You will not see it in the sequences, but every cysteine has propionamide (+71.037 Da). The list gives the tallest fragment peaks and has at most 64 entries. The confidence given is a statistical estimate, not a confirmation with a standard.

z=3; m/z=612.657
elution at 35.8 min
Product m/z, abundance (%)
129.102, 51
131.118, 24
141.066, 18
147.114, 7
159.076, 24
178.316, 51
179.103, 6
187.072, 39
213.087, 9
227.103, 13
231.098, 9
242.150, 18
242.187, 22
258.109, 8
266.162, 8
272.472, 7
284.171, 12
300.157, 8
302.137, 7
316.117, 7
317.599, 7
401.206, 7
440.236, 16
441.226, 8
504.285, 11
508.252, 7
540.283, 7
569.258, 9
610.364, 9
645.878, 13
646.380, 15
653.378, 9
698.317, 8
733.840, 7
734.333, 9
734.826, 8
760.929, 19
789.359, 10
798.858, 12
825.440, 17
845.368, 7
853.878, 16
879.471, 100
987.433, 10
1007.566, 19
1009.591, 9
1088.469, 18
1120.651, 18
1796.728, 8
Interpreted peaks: 441.226 y3 | 540.283 y4 | 653.378 y5 | 879.471 y7 | 440.236 y7++ | 1007.566 y8 | 504.285 y8++ | 1120.651 y9 | 610.364 y10++ | 645.878 y11++ | 760.929 y13++ | 825.440 y14++ | 187.072 b2 | 316.117 b3 | 159.076 a2 | 213.087 internal-ET-H2O | 227.103 internal-PE | 231.098 internal-ET | 242.187 internal-LK | 300.157 internal-EAV | 302.137 internal-TEA | 401.206 internal-TEAV | 646.380 y11++ isotope
Candidate: GEETEAVLKPELVHER (low); else GEETEAVLKPEIVHER (low)
Mass alone cannot separate the I and L versions.

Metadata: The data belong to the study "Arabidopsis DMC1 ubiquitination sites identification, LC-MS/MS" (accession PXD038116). The study asks how the meiotic recombinase DMC1 of Arabidopsis is ubiquitinated and degraded. Recombinant DMC1 expressed in and purified from E. coli was ubiquitinated in vitro and analysed by LC-MS/MS to map ubiquitinated lysines. The sample: organism: Arabidopsis thaliana; material: recombinant DMC1 protein purified from Escherichia coli; treatment: in vitro ubiquitination assay. The proteins were cleaved with trypsin. Analysis was carried out on Orbitrap Fusion Lumos.